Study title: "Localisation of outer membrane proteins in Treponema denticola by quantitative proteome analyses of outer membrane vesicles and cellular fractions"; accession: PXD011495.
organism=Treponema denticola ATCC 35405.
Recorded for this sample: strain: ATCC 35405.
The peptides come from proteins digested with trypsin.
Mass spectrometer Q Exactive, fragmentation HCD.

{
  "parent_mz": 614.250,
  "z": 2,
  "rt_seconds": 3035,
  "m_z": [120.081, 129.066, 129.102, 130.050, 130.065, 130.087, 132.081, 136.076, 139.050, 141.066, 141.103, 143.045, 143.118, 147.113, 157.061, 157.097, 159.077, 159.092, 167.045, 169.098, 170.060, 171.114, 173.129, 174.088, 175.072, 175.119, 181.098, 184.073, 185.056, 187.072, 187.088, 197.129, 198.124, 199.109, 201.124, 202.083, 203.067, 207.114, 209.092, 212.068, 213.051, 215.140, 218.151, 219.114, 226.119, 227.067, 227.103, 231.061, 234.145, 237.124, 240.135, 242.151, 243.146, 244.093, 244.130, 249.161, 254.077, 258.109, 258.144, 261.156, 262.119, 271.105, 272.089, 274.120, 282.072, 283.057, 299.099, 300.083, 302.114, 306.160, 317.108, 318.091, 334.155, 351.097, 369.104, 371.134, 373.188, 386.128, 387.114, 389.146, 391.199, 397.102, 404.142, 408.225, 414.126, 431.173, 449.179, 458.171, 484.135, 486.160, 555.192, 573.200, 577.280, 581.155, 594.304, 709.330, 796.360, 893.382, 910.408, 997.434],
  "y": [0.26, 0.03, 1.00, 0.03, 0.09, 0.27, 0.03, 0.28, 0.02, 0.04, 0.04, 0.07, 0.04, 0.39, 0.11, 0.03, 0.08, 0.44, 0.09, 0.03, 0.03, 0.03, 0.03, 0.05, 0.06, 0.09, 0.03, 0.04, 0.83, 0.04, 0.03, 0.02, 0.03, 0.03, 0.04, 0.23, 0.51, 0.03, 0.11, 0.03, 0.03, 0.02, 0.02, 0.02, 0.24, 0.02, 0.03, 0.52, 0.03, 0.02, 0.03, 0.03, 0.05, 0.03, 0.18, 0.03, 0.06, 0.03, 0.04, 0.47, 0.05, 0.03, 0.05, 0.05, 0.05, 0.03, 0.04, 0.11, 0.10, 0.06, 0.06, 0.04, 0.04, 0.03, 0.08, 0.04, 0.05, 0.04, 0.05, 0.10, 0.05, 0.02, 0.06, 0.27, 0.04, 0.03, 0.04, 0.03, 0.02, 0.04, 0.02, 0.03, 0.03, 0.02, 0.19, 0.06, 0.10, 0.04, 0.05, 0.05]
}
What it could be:
1. DDSNSDWFNK, 0.99
Calculated mass: 1226.4840 Da; Intensity explained: 62%; Backbone bonds with an ion: 8 of 9; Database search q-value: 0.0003; Species: Treponema denticola
Assignments: 129.102 = y1-18, 231.061 = b2, 203.067 = a2, 261.156 = y2, 159.092 = immonium W, 147.113 = y1, 408.225 = y3, 130.087 = y1-17, 120.081 = immonium F, 202.083 = int SN, 594.304 = y4, 244.130 = y2-17, 300.083 = b3-18, 796.360 = y6, 302.114 = int DW, 389.146 = int SDW, 306.160 = int WF-28, 404.142 = int DSNS, 317.108 = int DSN, 709.330 = y5, 274.120 = int DW-28, 391.199 = y3-17, 243.146 = y2-18, 997.434 = y8, 174.088 = int SN-28, 262.119 = int FN, 910.408 = y7, 299.099 = int DSN-18, 334.155 = int WF, 449.179 = int DWF, 414.126 = b4-18, 318.091 = b3, 893.382 = y7-17, 184.073 = int SN-18, 371.134 = int SDW-18, 213.051 = b2-18, 577.280 = y4-17